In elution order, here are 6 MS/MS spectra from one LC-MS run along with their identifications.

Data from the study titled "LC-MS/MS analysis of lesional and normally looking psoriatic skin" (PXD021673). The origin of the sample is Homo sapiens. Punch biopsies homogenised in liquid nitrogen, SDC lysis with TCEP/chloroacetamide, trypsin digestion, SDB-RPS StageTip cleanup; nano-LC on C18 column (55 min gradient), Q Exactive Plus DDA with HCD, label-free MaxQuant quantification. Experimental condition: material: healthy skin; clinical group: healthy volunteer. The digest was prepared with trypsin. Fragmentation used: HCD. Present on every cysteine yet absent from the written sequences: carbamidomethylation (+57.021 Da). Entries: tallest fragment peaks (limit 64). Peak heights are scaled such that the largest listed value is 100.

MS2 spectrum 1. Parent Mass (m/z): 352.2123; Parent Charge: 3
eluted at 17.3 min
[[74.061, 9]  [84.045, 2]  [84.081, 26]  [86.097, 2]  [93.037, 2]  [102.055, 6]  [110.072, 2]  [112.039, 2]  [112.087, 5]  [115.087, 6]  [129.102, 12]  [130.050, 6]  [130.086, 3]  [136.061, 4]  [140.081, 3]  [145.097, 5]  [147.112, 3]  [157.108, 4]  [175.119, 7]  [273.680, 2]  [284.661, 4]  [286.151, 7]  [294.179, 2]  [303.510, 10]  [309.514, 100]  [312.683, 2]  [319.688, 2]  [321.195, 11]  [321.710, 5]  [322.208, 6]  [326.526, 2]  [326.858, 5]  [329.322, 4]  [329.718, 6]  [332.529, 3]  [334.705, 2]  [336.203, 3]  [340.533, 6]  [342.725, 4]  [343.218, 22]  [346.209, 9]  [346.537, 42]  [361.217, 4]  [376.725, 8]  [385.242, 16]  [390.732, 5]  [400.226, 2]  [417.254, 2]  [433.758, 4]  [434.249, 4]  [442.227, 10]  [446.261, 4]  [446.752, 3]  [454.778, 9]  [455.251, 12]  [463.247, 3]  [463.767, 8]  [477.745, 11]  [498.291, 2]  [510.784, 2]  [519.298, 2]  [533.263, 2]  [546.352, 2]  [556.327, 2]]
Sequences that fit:
1) [+42.0106]-SRPVRNRK (fairly confident, 85%)
2) something else (doubtful, 15%)
Mods: acetylation on the N-terminus
Intensity explained: 35%
Interpreted peaks:
* 74.061 = y1(2+)
* 84.081 = imm K-NH3
* 102.055 = a1
* 112.087 = imm R-NH3
* 129.102 = y1-H2O
* 130.050 = b1
* 130.086 = y1-NH3
* 147.112 = y1
* 286.151 = b2
* 319.688 = b5(2+)
* 346.209 = precursor-H2O(3+)
* 346.537 = precursor-NH3(3+)
* 376.725 = y6-NH3(2+)
* 385.242 = y6(2+)
* 400.226 = y3-NH3
* 417.254 = y3
* 454.778 = y7-NH3(2+)
* 556.327 = y4-NH3

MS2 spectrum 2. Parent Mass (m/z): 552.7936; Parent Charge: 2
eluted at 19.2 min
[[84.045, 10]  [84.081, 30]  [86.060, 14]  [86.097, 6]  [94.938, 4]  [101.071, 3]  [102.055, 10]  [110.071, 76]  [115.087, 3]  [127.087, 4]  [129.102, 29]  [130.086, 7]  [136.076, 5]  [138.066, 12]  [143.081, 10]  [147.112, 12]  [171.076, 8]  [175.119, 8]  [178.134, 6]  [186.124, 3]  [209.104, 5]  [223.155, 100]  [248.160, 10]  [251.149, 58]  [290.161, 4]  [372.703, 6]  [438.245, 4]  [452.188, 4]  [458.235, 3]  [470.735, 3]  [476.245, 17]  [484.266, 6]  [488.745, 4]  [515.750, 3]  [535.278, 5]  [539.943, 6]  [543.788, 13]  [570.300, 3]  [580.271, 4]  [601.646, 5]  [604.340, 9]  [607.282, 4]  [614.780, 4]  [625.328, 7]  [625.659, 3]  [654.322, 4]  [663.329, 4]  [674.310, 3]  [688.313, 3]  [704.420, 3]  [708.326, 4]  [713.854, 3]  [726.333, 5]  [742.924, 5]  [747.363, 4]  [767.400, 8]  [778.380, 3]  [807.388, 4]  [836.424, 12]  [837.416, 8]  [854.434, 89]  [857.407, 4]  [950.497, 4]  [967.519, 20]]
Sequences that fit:
1) HISYKGGNTK (confident, 99%)
Mods: none
Intensity explained: 71%
Interpreted peaks:
* 84.081 = imm K-NH3
* 86.097 = imm L/I
* 110.071 = imm H
* 129.102 = y1-H2O
* 130.086 = y1-NH3
* 136.076 = imm Y
* 147.112 = y1
* 186.124 = int KG
* 223.155 = a2
* 248.160 = y2
* 251.149 = b2
* 458.235 = y5-H2O
* 470.735 = b9-H2O(2+)
* 476.245 = y5
* 484.266 = y9(2+)
* 543.788 = precursor-H2O(2+)
* 604.340 = y6
* 767.400 = y7
* 836.424 = y8-H2O
* 837.416 = y8-NH3
* 854.434 = y8
* 950.497 = y9-NH3
* 967.519 = y9

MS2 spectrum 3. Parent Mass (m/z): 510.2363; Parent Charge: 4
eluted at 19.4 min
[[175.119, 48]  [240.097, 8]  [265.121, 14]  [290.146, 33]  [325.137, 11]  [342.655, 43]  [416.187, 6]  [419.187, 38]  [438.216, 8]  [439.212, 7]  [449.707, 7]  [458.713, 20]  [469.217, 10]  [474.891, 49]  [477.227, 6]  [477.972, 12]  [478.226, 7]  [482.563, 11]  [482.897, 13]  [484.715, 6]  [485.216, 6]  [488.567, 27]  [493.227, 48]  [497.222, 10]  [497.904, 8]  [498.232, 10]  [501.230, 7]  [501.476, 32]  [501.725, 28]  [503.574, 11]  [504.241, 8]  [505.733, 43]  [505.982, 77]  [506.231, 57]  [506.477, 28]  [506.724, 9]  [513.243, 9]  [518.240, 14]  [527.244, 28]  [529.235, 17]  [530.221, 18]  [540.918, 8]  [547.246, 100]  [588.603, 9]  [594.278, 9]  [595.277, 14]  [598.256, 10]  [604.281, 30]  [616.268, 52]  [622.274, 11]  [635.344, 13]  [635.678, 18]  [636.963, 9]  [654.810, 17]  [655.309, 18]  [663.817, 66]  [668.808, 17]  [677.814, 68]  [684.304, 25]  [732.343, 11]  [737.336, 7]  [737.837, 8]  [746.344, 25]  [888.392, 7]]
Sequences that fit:
1) EQSRDGSRHPGFHQEDR (confident, 99%)
Mods: none
Intensity explained: 73%
Interpreted peaks:
* 175.119 = y1
* 240.097 = b2-H2O
* 265.121 = y4-H2O(2+)
* 290.146 = y2
* 342.655 = y5(2+)
* 416.187 = y6(2+)
* 419.187 = y3
* 449.707 = b8-H2O(2+)
* 458.713 = b8(2+)
* 474.891 = y12(3+)
* 477.972 = y16(4+)
* 478.226 = y16(4+) M+1
* 484.715 = y8-NH3(2+)
* 485.216 = y8-NH3(2+) M+1
* 493.227 = y8(2+)
* 497.904 = b13(3+)
* 505.733 = precursor-H2O(4+)
* 505.982 = precursor-NH3(4+)
* 506.231 = precursor-NH3(4+) M+1
* 506.477 = precursor-NH3(4+) M+2
* 506.724 = precursor-NH3(4+) M+3
* 518.240 = b9-H2O(2+)
* 527.244 = b9(2+)
* 529.235 = y4-H2O
* 530.221 = y4-NH3
* 547.246 = y4
* 594.278 = y15(3+)
* 595.277 = b11-H2O(2+)
* 598.256 = b5-H2O
* 604.281 = b11(2+)
* 616.268 = b5
* 636.963 = y16(3+)
* 668.808 = b12-H2O(2+)
* 677.814 = b12(2+)
* 684.304 = y5
* 737.336 = b13-H2O(2+)
* 737.837 = b13-NH3(2+)
* 746.344 = b13(2+)
* 888.392 = y7

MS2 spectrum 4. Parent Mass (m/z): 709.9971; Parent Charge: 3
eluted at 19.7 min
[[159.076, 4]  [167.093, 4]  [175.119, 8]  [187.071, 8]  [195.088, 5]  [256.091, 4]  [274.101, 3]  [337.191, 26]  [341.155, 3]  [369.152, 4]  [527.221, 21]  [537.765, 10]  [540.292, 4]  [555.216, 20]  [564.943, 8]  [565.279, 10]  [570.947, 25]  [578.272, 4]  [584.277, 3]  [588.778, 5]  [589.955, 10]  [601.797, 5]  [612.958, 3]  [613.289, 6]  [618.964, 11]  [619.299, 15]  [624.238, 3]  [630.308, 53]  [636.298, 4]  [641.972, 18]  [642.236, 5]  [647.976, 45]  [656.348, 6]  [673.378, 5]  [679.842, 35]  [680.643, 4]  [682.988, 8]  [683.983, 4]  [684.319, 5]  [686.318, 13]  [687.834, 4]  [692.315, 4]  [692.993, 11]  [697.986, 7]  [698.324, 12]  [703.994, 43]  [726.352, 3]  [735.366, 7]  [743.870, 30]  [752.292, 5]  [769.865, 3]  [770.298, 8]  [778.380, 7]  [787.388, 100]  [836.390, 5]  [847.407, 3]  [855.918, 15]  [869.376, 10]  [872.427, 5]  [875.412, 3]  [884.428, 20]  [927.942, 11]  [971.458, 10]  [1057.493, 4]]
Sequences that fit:
1) ADSSGHSQVGQGQSEGPRTSR (confident, 99%)
Mods: none
Intensity explained: 75%
Interpreted peaks:
* 159.076 = a2
* 167.093 = int GH-CO
* 175.119 = y1
* 187.071 = b2
* 195.088 = int GH
* 256.091 = b3-H2O
* 274.101 = b3
* 337.191 = y6(2+)
* 369.152 = int SSGH
* 527.221 = a6
* 537.765 = y10(2+)
* 555.216 = b6
* 601.797 = y11(2+)
* 618.964 = y18(3+)
* 619.299 = y18(3+) M+1
* 624.238 = b7-H2O
* 630.308 = y12(2+)
* 647.976 = y19(3+)
* 656.348 = y6-NH3
* 673.378 = y6
* 679.842 = y13(2+)
* 686.318 = y20(3+)
* 703.994 = precursor-H2O(3+)
* 743.870 = y14(2+)
* 752.292 = b8-H2O
* 778.380 = y15-H2O(2+)
* 787.388 = y15(2+)
* 847.407 = y16-NH3(2+)
* 855.918 = y16(2+)
* 869.376 = b9
* 872.427 = y8-NH3
* 884.428 = y17(2+)
* 927.942 = y18(2+)
* 971.458 = y19(2+)
* 1057.493 = y10-NH3

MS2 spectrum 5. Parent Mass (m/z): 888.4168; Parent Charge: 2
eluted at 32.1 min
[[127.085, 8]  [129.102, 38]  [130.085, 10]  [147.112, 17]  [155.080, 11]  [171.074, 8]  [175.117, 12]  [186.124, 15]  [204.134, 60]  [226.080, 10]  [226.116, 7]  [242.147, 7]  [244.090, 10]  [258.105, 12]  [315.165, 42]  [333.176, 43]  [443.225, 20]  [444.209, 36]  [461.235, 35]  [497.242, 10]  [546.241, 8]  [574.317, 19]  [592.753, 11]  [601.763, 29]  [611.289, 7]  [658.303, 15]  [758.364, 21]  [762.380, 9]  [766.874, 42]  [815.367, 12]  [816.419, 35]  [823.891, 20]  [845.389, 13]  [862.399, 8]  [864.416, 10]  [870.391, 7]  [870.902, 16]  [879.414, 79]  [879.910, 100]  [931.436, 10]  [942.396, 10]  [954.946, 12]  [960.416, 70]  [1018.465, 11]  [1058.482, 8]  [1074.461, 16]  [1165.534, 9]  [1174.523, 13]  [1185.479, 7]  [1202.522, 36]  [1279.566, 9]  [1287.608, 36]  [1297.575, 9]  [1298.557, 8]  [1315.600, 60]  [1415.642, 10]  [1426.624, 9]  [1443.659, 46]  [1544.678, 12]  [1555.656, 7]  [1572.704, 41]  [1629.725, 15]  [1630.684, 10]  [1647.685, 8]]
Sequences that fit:
1) ENPRNFSDNQLQEGK (confident, 99%)
Mods: none
Intensity explained: 82%
Interpreted peaks:
* 129.102 = y1-H2O
* 130.085 = y1-NH3
* 147.112 = y1
* 186.124 = y2-H2O
* 204.134 = y2
* 226.080 = b2-H2O
* 242.147 = int QL
* 244.090 = b2
* 315.165 = y3-H2O
* 333.176 = y3
* 443.225 = y4-H2O
* 444.209 = y4-NH3
* 461.235 = y4
* 497.242 = b4
* 574.317 = y5
* 592.753 = b10-H2O(2+)
* 601.763 = b10(2+)
* 611.289 = b5
* 658.303 = b11(2+)
* 758.364 = b6
* 766.874 = y13(2+)
* 815.367 = b14(2+)
* 816.419 = y7
* 823.891 = y14(2+)
* 845.389 = b7
* 879.414 = precursor-H2O(2+)
* 879.910 = precursor-NH3(2+)
* 960.416 = b8
* 1074.461 = b9
* 1174.523 = a10
* 1185.479 = b10-NH3
* 1202.522 = b10
* 1287.608 = a11
* 1315.600 = b11
* 1426.624 = b12-NH3
* 1443.659 = b12
* 1572.704 = b13
* 1629.725 = b14

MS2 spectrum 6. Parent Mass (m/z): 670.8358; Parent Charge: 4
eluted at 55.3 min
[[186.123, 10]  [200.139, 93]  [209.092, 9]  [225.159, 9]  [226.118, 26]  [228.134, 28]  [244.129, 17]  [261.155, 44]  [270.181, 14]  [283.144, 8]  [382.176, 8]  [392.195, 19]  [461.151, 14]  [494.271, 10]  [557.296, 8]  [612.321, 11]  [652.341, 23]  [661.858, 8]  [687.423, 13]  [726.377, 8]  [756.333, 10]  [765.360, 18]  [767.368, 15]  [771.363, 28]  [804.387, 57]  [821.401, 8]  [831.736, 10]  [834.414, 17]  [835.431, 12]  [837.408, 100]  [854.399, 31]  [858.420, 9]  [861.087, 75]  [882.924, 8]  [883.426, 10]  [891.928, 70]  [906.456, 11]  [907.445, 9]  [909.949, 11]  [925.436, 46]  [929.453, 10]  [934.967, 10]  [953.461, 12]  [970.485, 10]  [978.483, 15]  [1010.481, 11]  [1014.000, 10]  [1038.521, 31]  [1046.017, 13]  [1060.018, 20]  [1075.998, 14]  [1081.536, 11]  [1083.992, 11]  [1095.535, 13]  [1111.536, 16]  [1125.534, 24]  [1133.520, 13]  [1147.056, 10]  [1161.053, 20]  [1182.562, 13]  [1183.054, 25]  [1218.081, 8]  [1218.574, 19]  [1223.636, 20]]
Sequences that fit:
1) VAVVQYSDRTRPEFYLNSYMNK (fairly confident, 90%)
Mods: none
Intensity explained: 31%
Interpreted peaks:
* 244.129 = y2-NH3
* 261.155 = y2
* 270.181 = b3
* 392.195 = y3
* 756.333 = y6
* 771.363 = y18(3+)
* 804.387 = y19(3+)
* 837.408 = y20(3+)
* 861.087 = y21(3+)
* 906.456 = b15(2+)
* 909.949 = y14(2+)
* 1083.992 = y17-NH3(2+)